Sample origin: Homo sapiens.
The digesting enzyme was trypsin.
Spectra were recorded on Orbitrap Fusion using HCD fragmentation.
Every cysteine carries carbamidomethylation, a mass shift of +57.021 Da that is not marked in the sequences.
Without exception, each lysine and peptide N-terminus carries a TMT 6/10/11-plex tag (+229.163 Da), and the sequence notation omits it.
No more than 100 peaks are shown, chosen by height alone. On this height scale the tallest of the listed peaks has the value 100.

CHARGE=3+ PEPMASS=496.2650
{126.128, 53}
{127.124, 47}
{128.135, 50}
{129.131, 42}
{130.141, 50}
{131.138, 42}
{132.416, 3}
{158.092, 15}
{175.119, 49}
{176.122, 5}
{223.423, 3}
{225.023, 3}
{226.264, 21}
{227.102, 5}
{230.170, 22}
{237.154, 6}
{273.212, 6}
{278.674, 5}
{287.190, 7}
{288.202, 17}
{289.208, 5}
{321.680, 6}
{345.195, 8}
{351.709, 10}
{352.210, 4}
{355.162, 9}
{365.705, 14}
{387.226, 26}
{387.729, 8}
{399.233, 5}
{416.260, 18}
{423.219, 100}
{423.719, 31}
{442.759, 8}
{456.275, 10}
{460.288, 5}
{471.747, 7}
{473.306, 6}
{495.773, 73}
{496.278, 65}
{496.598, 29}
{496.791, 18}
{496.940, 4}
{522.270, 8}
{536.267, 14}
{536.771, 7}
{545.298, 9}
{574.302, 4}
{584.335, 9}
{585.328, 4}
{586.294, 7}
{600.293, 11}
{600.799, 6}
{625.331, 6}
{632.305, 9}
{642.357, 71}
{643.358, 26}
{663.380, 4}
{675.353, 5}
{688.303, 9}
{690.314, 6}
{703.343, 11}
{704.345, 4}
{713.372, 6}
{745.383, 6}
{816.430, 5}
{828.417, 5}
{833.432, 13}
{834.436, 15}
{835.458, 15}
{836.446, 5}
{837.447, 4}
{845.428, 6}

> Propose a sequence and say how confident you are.
SRQEDPEQLR, 99%

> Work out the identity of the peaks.
175.119 is y1, 288.202 is y2, 416.260 is y3, 545.298 is y4, 642.357 is y5, 321.680 is y5^2+, 473.306 is b2, 237.154 is b2^2+, 365.705 is b4^2+, 845.428 is b5, 423.219 is b5^2+, 471.747 is b6^2+, 536.267 is b7^2+, 600.293 is b8^2+, 158.092 is y1-NH3, 399.233 is y3-NH3, 625.331 is y5-NH3, 456.275 is b2-NH3, 584.335 is b3-NH3, 713.372 is b4-NH3, 227.102 is internal PE, 355.162 is internal PEQ, 230.170 is tag ion, 126.128 is tag reporter, 127.124 is tag reporter, 128.135 is tag reporter, 129.131 is tag reporter, 130.141 is tag reporter, 131.138 is tag reporter, 176.122 is y1 isotope, 289.208 is y2 isotope, 423.719 is b5^2+ isotope, 536.771 is b7^2+ isotope, 600.799 is b8^2+ isotope, 643.358 is y5 isotope

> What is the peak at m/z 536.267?
m/z: 536.267 | Ion: b7^2+ | Description: the first 7 residues (SRQEDPE), charge 2+

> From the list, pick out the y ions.
y1, y2, y3, y4 and y5.

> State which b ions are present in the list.
b2, b4, b5, b6, b7 and b8.

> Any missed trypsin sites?
Yes; the enzyme missed 1, after R2.